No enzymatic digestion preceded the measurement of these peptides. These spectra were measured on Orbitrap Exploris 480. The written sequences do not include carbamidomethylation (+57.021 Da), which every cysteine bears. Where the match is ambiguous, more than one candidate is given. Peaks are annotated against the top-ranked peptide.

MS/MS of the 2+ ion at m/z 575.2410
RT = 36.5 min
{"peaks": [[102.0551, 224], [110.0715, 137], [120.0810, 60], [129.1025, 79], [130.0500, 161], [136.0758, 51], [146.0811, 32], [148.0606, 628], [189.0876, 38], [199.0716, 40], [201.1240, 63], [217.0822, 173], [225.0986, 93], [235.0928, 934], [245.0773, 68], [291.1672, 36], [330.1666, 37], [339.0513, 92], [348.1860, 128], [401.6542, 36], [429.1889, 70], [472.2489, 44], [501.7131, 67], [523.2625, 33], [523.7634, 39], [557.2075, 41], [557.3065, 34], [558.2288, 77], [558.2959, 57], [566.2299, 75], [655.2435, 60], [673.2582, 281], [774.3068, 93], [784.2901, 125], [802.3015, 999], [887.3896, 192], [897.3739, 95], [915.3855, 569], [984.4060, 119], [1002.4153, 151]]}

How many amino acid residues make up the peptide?
Residue count: 10.

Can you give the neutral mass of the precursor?
It comes to 1148.467 Da, via (m/z − 1.00728) × 2.

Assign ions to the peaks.
148.0606 = y1 +E, 235.0928 = y2 +S, 225.0986 = b2 +HS, 429.1889 = b4 +GF, 558.2288 = b5 +E, 673.2582 = b6 +D, 802.3015 = b7 +E, 401.6542 = b7++, 915.3855 = b8 +L, 1002.4153 = b9 +S, 501.7131 = b9++, 130.0500 = y1-H2O, 217.0822 = y2-H2O, 330.1666 = y3-H2O, 655.2435 = b6-H2O, 784.2901 = b7-H2O, 897.3739 = b8-H2O, 984.4060 = b9-H2O, 774.3068 = a7, 887.3896 = a8, 566.2299 = precursor-H2O++, 201.1240 = internal LS, 245.0773 = internal ED, 102.0551 = imm E, 110.0715 = imm H, 120.0810 = imm F

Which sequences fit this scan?
  HSGFEDELSE, almost certain, 99%